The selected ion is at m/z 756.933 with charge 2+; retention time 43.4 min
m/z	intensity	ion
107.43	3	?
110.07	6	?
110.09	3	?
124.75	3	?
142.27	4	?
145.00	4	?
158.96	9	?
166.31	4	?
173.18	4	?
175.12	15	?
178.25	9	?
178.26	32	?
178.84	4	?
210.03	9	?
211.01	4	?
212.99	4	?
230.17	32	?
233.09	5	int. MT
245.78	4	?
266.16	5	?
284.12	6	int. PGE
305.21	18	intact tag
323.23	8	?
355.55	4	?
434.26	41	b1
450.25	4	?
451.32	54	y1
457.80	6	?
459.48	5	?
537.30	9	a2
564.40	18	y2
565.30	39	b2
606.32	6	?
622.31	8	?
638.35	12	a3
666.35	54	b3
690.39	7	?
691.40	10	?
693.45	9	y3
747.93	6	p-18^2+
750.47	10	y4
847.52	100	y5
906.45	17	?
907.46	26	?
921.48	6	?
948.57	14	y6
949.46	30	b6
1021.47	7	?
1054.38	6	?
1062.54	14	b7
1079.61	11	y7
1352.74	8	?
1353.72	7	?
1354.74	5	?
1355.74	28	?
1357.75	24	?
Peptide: (+304.21)-EMTPGEIK(+304.21) (near certain)
Modified residues: a TMTpro tag on the N-terminus and a TMTpro tag on K8
Chemical formula: C54[13C]14H115N11[15N]4O20S
Calculated mass: 1511.8515 Da
Bond coverage: 7 of 7
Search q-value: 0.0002
Protein: Phosphorylase b kinase regulatory subunit alpha, skeletal muscle isoform (Phka1, P18826)
Precursor neutral mass: 1511.851 Da
Order not fixed by the main ion series: none

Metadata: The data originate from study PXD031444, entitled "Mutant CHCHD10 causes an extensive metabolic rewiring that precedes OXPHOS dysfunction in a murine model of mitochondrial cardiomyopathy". Source organism: Mus musculus. Conditions of this sample: material: heart. The protease here was trypsin. Fragment spectra were generated by HCD and measured on Orbitrap Fusion Lumos.